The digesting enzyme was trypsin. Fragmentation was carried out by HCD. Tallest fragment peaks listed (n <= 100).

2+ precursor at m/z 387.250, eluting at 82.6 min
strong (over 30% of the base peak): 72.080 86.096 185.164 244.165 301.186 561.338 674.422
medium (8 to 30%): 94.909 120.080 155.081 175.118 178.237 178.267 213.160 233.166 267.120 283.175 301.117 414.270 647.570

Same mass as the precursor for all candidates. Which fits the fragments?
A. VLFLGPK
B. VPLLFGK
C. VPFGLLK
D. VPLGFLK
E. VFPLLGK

A, sequence VLFLGPK. b and y ions matched to peaks: 6 for A, 1 for B, 1 for C, 1 for D and 1 for E.

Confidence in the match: 99%
Marked peaks:
mz,ion
72.080,imm. V
86.096,imm. L/I
120.080,imm. F
155.081,GP internal
185.164,a2+
213.160,b2+
244.165,y2+
283.175,y3-H2O+
301.186,y3+
414.270,y4+
561.338,y5+
674.422,y6+